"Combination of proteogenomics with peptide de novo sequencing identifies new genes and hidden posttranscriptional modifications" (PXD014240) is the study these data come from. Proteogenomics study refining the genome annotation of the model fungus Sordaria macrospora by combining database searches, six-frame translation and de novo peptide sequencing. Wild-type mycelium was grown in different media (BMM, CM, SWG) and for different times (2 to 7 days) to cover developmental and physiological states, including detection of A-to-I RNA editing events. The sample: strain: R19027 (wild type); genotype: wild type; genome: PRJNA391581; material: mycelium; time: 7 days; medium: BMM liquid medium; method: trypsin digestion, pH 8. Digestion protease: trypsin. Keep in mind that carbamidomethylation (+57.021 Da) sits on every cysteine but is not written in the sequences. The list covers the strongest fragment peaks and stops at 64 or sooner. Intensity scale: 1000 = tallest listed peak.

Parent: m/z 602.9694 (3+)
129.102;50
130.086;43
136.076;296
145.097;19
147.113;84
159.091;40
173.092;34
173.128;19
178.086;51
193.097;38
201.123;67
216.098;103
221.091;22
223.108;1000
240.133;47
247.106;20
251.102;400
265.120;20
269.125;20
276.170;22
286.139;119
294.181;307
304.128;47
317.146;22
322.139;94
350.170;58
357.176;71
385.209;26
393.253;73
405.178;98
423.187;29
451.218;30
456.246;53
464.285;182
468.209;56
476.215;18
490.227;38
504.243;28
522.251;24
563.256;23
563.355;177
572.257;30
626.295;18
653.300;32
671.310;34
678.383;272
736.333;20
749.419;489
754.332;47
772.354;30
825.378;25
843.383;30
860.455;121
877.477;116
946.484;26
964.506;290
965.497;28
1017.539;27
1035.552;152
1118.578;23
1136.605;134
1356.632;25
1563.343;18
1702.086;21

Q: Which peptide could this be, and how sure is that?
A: SYVTGYTASQADVAVFK
Match probability: 99%

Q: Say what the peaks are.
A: y1 147.113 | y2 294.181 | y3 393.253 | y4 464.285 | y5 563.355 | y6 678.383 | y7 749.419 | y8 877.477 | y9 964.506 | y10 1035.552 | y11 1136.605 | b2 251.102 | b3 350.170 | b4 451.218 | b6 671.310 | b7 772.354 | b8 843.383 | y1-H2O 129.102 | y1-NH3 130.086 | y2-H2O 276.170 | y8-NH3 860.455 | y9-H2O 946.484 | y10-H2O 1017.539 | y11-H2O 1118.578 | b5-H2O 490.227 | b6-H2O 653.300 | b7-H2O 754.332 | b8-H2O 825.378 | a2 223.108 | internal TA-CO 145.097 | internal TA 173.092 | internal VT-CO 173.128 | internal GY-CO 193.097 | internal VT 201.123 | internal SQ 216.098 | internal GY 221.091 | internal YT-H2O 247.106 | internal YT 265.120 | internal ADV 286.139 | internal TGY-H2O 304.128 | internal TGY 322.139 | internal ADVA 357.176 | internal DVAV 385.209 | internal TGYT 423.187 | immonium Y 136.076